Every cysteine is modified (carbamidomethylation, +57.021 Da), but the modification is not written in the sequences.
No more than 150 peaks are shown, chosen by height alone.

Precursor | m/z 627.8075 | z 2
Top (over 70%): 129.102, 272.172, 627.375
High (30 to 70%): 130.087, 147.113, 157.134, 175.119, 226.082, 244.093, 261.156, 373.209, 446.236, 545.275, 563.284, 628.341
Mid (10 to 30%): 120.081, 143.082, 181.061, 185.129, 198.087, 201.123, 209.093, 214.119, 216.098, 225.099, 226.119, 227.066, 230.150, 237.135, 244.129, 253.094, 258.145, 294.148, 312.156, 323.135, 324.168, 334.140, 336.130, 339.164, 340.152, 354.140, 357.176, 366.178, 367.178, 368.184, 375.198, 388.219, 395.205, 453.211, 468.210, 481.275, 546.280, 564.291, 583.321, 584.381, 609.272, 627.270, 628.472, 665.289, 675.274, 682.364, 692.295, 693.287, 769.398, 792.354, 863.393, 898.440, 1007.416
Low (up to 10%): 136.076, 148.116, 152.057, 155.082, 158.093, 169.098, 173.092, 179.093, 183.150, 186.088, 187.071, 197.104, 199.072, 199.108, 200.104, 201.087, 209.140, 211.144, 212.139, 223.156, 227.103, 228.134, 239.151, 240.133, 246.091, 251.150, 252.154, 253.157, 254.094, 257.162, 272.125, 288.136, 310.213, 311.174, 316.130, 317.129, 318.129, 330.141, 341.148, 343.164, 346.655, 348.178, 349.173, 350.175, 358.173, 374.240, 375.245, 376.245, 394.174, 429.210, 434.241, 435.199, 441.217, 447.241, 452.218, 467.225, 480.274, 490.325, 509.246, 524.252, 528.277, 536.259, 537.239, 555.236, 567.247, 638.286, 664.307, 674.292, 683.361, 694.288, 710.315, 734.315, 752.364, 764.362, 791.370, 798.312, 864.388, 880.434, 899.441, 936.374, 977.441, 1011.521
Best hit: QDIESHVANNK
Match probability: 0.99
Close rivals: none
Modifications: none | Molecular formula: C51H83N17O20 | Share of listed intensity explained: 34% | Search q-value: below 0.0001 | Protein match: Dihydrolipoyllysine-residue succinyltransferase component of 2-oxoglutarate dehydrogenase complex (sucB, B4ESR0) | Position in protein: 144-154
What each peak is: y1-H2O 129.102; y1-NH3 130.087; y1 147.113; y1 M+1 148.116; a2 216.098; b2-H2O 226.082; b2-NH3 227.066; b2 244.093; y2-NH3 244.129; y2 261.156; SHV internal 324.168; ESH-H2O internal 336.130; b3-H2O 339.164; b3-NH3 340.152; b6-H2O²⁺ 346.655; ESH internal 354.140; b3 357.176; y3-NH3 358.173; y3 375.198; SHVA internal 395.205; y4-NH3 429.210; y4 446.236; y4 M+1 447.241; ESHV internal 453.211; IESH internal 467.225; b4-H2O 468.210; y5-NH3 528.277; y6 682.364; b6-H2O 692.295; b6-NH3 693.287; b6-NH3 M+1 694.288; b6 710.315; y7-NH3 752.364; y7 769.398; b7-H2O 791.370; b7-NH3 792.354; b8-NH3 863.393; y8 898.440; y8 M+1 899.441; b9-NH3 977.441; y9 1011.521

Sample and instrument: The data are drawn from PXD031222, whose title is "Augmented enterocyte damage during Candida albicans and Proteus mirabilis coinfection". The study's record names Candida albicans and Proteus mirabilis HI4320. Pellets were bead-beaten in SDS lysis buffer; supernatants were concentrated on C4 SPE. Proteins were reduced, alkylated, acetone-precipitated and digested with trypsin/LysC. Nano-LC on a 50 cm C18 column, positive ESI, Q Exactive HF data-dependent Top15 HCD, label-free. Sample details: strain: HI4320; medium: KBM cell culture medium; treatment: none (unconditioned medium); time: 5 h. The digesting enzyme was trypsin. Data acquired on Q Exactive HF.